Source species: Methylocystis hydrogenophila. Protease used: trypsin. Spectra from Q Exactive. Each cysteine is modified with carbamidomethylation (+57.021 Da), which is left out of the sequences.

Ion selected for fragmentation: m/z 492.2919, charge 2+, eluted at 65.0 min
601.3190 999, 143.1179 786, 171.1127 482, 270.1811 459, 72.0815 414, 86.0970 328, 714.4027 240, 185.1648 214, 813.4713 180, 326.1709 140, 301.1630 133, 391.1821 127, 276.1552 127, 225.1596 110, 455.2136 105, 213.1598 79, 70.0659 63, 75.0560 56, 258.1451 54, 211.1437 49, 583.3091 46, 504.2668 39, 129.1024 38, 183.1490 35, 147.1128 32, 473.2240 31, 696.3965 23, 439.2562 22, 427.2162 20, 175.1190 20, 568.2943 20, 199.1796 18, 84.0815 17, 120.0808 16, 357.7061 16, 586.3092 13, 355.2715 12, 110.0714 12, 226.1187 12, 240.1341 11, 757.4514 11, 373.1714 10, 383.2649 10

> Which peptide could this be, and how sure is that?
GIVIPLDEK [0.99]

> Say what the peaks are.
y5 at 601.3190, a2 at 143.1179, b2 at 171.1127, b3 at 270.1811, immonium V at 72.0815, immonium L/I at 86.0970, y6 at 714.4027, internal IV-28 at 185.1648, y7 at 813.4713, internal PLD at 326.1709, y5^2 at 301.1630, y3 at 391.1821, y2 at 276.1552, internal PLDE at 455.2136, internal IV at 213.1598, immonium P at 70.0659, y2-18 at 258.1451, internal IP at 211.1437, y5-18 at 583.3091, y4 at 504.2668, y1-18 at 129.1024, internal IP-28 at 183.1490, y1 at 147.1128, y6-18 at 696.3965, internal IPLD at 439.2562, immonium K-17 at 84.0815, y6^2 at 357.7061, a4 at 355.2715, y3-18 at 373.1714, b4 at 383.2649

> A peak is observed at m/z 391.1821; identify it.
You are looking at y3 at m/z 391.1821, which corresponds to the last 3 residues (DEK), charge 1+.

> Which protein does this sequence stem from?
Polyprenyl synthetase family protein (F7D13_04180, A0ABX6EEQ8, Methylocystis rosea), residues 2 to 10; the same sequence is also encoded elsewhere (other genes: 1).

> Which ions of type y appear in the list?
y1, y2, y3, y4, y5, y6 and y7.

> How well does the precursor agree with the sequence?
The error is -0.7 ppm relative to the theoretical m/z of 492.2922.